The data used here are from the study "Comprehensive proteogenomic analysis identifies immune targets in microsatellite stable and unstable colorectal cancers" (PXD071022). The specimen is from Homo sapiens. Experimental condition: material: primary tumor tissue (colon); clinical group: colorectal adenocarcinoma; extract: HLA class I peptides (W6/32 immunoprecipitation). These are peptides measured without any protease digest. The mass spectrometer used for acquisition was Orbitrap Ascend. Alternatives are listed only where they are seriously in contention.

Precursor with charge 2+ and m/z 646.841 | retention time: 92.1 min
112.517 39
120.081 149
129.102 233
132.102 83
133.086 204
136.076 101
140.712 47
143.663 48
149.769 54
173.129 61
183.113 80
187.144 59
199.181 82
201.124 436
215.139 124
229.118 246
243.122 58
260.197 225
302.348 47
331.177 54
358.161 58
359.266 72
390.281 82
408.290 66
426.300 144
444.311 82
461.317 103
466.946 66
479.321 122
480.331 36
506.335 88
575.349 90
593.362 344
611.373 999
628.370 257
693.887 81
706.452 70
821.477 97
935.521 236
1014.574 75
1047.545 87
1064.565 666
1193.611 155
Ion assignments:
132.102  y1
260.197  y2
359.266  y3
506.335  y4
706.452  y6
821.477  y7
935.521  y8
1064.565  y9
1193.611  y10
229.118  b2
358.161  b3
1047.545  y9-NH3
201.124  a2
120.081  imm. F
Likeliest peptide: VEENDSIFVKL 99%
Matched intensity: 41%
Source protein: Fanconi anemia group D2 protein (FANCD2, Q9BXW9)
Protein's organism: Homo sapiens
Order not shown by the fragments: S6-I7